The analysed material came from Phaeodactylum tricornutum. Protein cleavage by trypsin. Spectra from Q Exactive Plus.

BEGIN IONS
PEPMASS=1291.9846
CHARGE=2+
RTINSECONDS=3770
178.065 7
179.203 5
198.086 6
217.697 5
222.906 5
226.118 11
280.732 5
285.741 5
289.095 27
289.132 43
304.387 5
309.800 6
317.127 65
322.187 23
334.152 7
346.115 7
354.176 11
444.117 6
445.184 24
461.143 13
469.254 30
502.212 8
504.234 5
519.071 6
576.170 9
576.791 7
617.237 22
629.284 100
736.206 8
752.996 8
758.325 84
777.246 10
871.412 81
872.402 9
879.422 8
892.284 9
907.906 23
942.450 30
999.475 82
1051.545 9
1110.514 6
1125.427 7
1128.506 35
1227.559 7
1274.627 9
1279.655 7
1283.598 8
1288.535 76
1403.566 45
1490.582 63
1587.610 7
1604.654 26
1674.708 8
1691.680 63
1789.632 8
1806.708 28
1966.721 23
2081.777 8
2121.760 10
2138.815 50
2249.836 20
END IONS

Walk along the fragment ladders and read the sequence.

In neutral form, the 2+ precursor at m/z 1291.9846 has a mass of 2581.955 Da.

y series from the C-terminal end, starting value H2O + H+ (19.018):
y2 322.187: +303.169 = a gap that may be F + R (this step gives no order)
y3 469.254: +147.067 = F
y4 629.284: +160.030 = C(+57.02)
y5 758.325: +129.041 = E
y6 871.412: +113.087 = L/I
y7 942.450: +71.038 = A
y8 999.475: +57.025 = G
y9 1128.506: +129.031 = E
y10 1288.535: +160.029 = C(+57.02)
y11 1403.566: +115.031 = D
y12 1490.582: +87.016 = S
y? 1966.721: +476.139 = unidentified residues
The last y ion falls 616.24 short of MH+, which corresponds to unidentified residues

Take a proton (1.007) as the start and read the b series from the N-terminus:
b2 317.127: +316.120 = a gap that may be C(+57.02) + R (this step gives no order)
b3 445.184: +128.057 = Q
b4 502.212: +57.028 = G
b5 617.237: +115.025 = D
b7 892.284: +275.047 = a gap that may be C(+57.02) + D (this step gives no order)

Given the precursor mass, the b ion at 892.284 and the y ion at 1490.582 break bonds that are 201.10 apart: unidentified residues

What the steps support is <gap 316.120>QGD<gap 275.047><gap 201.10>SDC(cam)EGALEC(cam)F<gap 303.169>; they leave the rest open. Any L could be I.

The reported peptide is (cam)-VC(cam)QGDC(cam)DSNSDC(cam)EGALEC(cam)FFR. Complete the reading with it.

316.120 = (cam)-VC(cam) (calculated 316.121)
275.047 = C(cam)D (calculated 275.058)
201.10 = SN (calculated 201.075)
303.169 = FR (calculated 303.170)
Its calculated mass is 2581.957 Da, and the precursor gives 2581.955.

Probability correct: 85%
Matched peaks:
ion	m/z
int(C(cam)Q)	289.095
a2	289.132
b2	317.127
y2	322.187
int(C(cam)QG)	346.115
b3	445.184
int(C(cam)QGD)	461.143
y3	469.254
b4	502.212
b5	617.237
y4	629.284
y5	758.325
y6	871.412
b7	892.284
y7	942.450
y8	999.475
y9-H2O	1110.514
y19-NH3++	1125.427
y9	1128.506
y10	1288.535
y11	1403.566
y12	1490.582
y13-NH3	1587.610
y13	1604.654
y14	1691.680
y15	1806.708
y16	1966.721
y17	2081.777
y18-NH3	2121.760
y18	2138.815
y19-NH3	2249.836